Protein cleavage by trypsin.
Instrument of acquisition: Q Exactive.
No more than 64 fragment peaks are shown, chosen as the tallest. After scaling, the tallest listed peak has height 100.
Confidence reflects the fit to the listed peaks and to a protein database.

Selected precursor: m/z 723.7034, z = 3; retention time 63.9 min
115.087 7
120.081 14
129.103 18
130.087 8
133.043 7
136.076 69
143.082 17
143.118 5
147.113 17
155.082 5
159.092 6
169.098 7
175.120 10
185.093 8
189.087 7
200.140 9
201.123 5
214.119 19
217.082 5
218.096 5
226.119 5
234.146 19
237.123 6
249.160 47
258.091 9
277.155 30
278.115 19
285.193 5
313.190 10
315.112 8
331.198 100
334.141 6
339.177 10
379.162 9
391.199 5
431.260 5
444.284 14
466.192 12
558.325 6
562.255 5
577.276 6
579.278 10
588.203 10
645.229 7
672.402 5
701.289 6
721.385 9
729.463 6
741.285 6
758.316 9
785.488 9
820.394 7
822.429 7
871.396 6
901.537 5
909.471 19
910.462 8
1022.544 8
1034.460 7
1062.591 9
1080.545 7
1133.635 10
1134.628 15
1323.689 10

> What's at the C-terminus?
Residue: lysine (K).

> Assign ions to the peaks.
{"129.10": "y(1)-H2O", "130.09": "y(1)-NH3", "133.04": "imm(C(cam))", "136.08": "imm(Y)", "147.11": "y(1)", "155.08": "int(GP)", "185.09": "int(PS)", "189.09": "int(ST)", "201.12": "int(LS)", "217.08": "int(SE)", "234.15": "y(2)", "249.16": "a(2)", "258.09": "int(PC[+57.0215])", "277.16": "b(2)", "278.12": "int(YN)", "313.19": "y(3)-H2O", "315.11": "int(GPC[+57.0215])", "331.20": "y(3)", "379.16": "int(TYN)", "391.20": "int(YNI)", "444.28": "y(4)", "466.19": "int(STYN)", "558.33": "y(5)", "701.29": "int(PC[+57.0215]SENI)", "721.39": "y(6)", "822.43": "y(7)", "909.47": "y(8)", "1022.54": "y(9)", "1034.46": "b(9)"}

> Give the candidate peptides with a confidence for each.
IYLGPC[+57.0215]SENILSTYNIPSK
How sure: very strong, 99%
Lower-ranked matches: none
Likely interfering peptide: AAAVANYLVELGVR, charge 2, m/z 723.41; its peaks: b(2) 143.08, y(1) 175.12, b(3) 214.12, y(6) 672.40, y(7) 785.49, y(9) 1062.59, y(10) 1133.64